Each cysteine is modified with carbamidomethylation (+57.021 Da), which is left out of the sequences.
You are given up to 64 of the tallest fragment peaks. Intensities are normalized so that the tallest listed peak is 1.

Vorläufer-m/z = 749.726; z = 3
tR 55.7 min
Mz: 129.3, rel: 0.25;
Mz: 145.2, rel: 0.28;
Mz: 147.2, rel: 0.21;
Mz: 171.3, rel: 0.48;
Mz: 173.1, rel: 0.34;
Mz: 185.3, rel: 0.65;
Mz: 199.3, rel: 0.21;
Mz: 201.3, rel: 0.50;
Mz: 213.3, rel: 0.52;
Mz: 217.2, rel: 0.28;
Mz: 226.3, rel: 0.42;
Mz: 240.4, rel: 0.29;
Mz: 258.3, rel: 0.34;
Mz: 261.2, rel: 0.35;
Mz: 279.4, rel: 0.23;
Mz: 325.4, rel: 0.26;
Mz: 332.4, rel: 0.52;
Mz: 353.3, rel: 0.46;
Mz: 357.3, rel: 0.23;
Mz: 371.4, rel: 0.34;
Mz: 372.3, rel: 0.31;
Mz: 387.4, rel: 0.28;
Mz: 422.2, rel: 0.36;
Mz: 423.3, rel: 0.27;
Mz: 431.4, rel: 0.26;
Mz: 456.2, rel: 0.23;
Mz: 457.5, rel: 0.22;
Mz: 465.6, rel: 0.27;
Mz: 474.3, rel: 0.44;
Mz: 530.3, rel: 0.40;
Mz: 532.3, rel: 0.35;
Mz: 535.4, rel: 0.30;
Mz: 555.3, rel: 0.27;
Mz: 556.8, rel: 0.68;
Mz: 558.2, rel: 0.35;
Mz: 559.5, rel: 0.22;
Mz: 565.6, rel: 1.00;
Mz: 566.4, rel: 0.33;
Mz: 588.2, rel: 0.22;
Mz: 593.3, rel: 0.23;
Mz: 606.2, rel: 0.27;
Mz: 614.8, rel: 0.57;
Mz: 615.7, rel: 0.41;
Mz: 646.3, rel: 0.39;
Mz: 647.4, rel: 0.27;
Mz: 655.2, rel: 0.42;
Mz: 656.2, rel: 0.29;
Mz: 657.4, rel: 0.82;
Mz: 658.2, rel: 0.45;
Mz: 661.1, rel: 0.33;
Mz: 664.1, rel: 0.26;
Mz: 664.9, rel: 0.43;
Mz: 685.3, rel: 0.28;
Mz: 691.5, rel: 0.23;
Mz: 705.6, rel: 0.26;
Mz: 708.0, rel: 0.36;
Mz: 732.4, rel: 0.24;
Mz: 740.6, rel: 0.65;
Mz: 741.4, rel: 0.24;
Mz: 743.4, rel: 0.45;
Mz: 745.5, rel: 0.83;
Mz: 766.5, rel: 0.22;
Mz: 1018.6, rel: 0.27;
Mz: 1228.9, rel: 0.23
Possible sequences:
1. TKEQANAVSEAVVSSVNTVANK as its M+1 isotope	high
Modifications: none
Elemental formula: C93H160N28O36
Monoisotopic mass: 2245.1550 Da
From protein: Gamma-synuclein (Sncg, Q9Z0F7)
Position in protein: 59-80
Protein's organism: Mus musculus
Stretches of unproven order: T1-A5, N6-A7, V8-S9, E10-A11, V13-S14, V19-A20
Identified fragments: y1 at 147.2, y2 at 261.2, y4 at 431.4, y5 at 532.3, y6 at 646.3, y7 at 745.5, y10 at 1018.6, y11 2+ at 559.5, b5 at 558.2, b7 at 743.4, b9 2+ at 465.6, b11 2+ at 565.6, b12 2+ at 614.8, b14 2+ at 708.0

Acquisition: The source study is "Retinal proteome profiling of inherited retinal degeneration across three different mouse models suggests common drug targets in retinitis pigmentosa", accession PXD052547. Organism(s): Mus musculus. The sample: material: retina; genotype: RhoP23H/WT heterozygous; health: retinitis pigmentosa model (autosomal dominant). For digestion, trypsin was used. Peptides were fragmented with HCD and the spectra were recorded on Orbitrap Fusion Lumos. The fragment scans are low resolution (about ±0.5 m/z).